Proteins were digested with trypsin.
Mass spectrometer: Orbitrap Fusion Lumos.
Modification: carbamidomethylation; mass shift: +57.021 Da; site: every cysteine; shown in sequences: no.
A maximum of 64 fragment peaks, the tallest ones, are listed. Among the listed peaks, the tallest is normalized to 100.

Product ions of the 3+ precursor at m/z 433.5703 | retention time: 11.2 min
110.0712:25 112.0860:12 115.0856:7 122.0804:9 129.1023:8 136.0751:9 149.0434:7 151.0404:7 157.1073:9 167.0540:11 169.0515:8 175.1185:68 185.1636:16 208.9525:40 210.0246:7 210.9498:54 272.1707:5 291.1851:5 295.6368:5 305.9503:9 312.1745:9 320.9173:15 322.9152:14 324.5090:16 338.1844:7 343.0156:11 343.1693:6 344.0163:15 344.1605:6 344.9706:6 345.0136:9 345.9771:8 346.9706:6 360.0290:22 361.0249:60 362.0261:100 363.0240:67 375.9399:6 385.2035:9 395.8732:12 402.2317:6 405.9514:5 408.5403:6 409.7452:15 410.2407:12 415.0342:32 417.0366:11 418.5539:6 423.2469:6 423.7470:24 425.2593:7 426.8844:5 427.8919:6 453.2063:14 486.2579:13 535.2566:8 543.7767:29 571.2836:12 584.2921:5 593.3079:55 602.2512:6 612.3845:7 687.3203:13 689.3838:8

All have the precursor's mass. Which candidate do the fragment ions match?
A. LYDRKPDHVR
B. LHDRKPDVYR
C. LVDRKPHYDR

Selected: C, LVDRKPHYDR.

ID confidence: 99%
Marked peaks: 175.12 -> y1 | 453.21 -> y3 | 295.64 -> y4^2 | 687.32 -> y5 | 344.16 -> y5^2 | 486.26 -> y7^2 | 324.51 -> y7^3 | 543.78 -> y8^2 | 593.31 -> y9^2 | 395.87 -> y9^3 | 612.38 -> b5 | 423.75 -> b7^2 | 157.11 -> y1-H2O | 535.26 -> y8-NH3^2 | 185.16 -> a2 | 427.89 -> p-NH3^3 | 110.07 -> H immonium | 112.09 -> R-NH3 immonium | 136.08 -> Y immonium